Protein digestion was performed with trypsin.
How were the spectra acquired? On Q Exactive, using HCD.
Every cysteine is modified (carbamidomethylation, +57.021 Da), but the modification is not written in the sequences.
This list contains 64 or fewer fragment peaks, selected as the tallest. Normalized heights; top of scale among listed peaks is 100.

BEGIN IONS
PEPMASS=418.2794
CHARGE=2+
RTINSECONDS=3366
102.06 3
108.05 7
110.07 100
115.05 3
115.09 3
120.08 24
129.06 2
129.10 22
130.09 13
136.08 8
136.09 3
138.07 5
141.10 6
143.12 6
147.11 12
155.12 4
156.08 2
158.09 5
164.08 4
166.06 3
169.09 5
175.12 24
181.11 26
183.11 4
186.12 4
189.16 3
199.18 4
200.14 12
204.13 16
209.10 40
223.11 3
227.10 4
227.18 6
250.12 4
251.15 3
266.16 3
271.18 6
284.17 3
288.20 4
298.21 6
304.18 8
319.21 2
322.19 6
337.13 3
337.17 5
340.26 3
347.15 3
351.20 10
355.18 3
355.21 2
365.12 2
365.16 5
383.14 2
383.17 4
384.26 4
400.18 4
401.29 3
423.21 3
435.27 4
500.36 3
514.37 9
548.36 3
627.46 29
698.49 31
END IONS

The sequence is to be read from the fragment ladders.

For precursor m/z 418.2794 and charge 2+: neutral mass 834.544 Da.

y series, C-terminal residue first, counted from water plus a proton (19.018):
y1 175.12: +156.10 = R
y2 288.20: +113.08 = L/I
y3 401.29: +113.09 = L/I
y4 514.37: +113.08 = L/I
y5 627.46: +113.09 = L/I
y6 698.49: +71.03 = A
MH+ minus the last y ion: 137.06 = H

b fragments, read from the N-terminus, starting with one proton (1.007):
b2 209.10: +208.09 = perhaps A + H (order unknown)
b3 322.19: +113.09 = L/I
b4 435.27: +113.08 = L/I
b5 548.36: +113.09 = L/I
Difference between MH+ less water and the last b ion: 269.18 = perhaps L/I + R (order unknown)

The matching peptide is HALLLLR; 834.544 Da is its calculated mass. The mass differences alone cannot distinguish L from I.

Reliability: 0.95
Competing matches: HALLILR, 0.05
Assignments for the first candidate: y(1) 175.12 | y(2) 288.20 | y(3) 401.29 | y(4) 514.37 | y(5) 627.46 | y(6) 698.49 | b(2) 209.10 | b(3) 322.19 | b(4) 435.27 | b(5) 548.36 | y(1)-NH3 158.09 | y(2)-NH3 271.18 | y(3)-NH3 384.26 | b(3)-H2O 304.18 | a(2) 181.11 | internal LL-CO 199.18 | internal LL 227.18 | internal ALL 298.21 | internal LLL 340.26 | immonium H 110.07